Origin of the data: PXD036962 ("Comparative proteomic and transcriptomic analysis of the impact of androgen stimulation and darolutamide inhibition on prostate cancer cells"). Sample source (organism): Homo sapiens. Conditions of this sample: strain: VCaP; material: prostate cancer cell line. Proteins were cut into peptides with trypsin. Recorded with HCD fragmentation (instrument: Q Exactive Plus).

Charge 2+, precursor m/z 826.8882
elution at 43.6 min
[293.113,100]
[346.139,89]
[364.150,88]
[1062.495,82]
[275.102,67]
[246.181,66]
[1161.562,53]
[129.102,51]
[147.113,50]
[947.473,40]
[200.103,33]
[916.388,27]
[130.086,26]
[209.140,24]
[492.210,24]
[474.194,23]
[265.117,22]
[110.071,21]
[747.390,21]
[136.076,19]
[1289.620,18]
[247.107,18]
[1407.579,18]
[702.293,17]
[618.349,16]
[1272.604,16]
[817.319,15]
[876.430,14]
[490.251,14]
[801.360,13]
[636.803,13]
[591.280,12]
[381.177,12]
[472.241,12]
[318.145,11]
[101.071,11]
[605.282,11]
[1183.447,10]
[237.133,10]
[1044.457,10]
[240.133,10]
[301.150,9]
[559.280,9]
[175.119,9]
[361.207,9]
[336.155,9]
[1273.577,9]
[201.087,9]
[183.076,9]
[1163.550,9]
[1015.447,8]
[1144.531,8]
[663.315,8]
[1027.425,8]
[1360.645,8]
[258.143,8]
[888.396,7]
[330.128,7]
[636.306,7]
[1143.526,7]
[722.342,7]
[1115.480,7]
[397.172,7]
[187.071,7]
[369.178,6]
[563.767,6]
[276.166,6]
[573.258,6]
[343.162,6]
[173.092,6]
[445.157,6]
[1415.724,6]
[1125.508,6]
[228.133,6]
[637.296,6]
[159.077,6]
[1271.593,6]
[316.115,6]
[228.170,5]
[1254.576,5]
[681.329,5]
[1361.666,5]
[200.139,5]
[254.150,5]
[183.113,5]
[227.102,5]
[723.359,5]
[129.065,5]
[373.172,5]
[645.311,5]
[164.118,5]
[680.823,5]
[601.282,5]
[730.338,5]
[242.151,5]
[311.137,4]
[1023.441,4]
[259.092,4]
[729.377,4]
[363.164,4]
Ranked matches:
1) [Formyl]-YTAQVDAEEKEDVK - 0.90
Matched intensity: 74% | Bond coverage: 12 of 13 | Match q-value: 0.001 | Protein: ATP synthase peripheral stalk subunit d, mitochondrial (ATP5PD, O75947) | Position in protein: 86-99 | Measured neutral mass: 1651.762 Da | Residues whose order the peaks leave open: Y1-T2
Interpreted peaks: 293.113 = b2 | 346.139 = b3-18 | 364.150 = b3 | 1062.495 = y9 | 275.102 = b2-18 | 246.181 = y2 | 1161.562 = y10 | 129.102 = y1-18 | 147.113 = y1 | 947.473 = y8 | 200.103 = internal AQ | 130.086 = y1-17 | 492.210 = b4 | 474.194 = b4-18 | 265.117 = a2 | 747.390 = y6 | 136.076 = imm. Y | 1289.620 = y11 | 1407.579 = b12 | 618.349 = y5 | 1272.604 = y11-17 | 876.430 = y7 | 490.251 = y4 | 636.803 = y11-17(2+) | 591.280 = b5 | 472.241 = y4-18 | 101.071 = imm. Q | 240.133 = internal EK-18 | 301.150 = internal TAQ | 361.207 = y3 | 336.155 = a3 | 201.087 = internal AE | 183.076 = internal AE-18 | 1144.531 = y10-17 | 1360.645 = y12 | 258.143 = internal EK | 330.128 = internal AEE | 636.306 = y11-18(2+) | 722.342 = y13-18(2+) | 187.071 = internal DA | 343.162 = internal QVD | 173.092 = internal TA | 445.157 = internal DAEE | 228.133 = internal QV | 159.077 = internal DA-28 | 316.115 = internal DAE | 228.170 = y2-18 | 681.329 = y12(2+) isotope | 200.139 = internal QV-28 | 373.172 = internal KED | 645.311 = y11(2+) | 680.823 = y12(2+) | 259.092 = internal EE | 729.377 = y6-18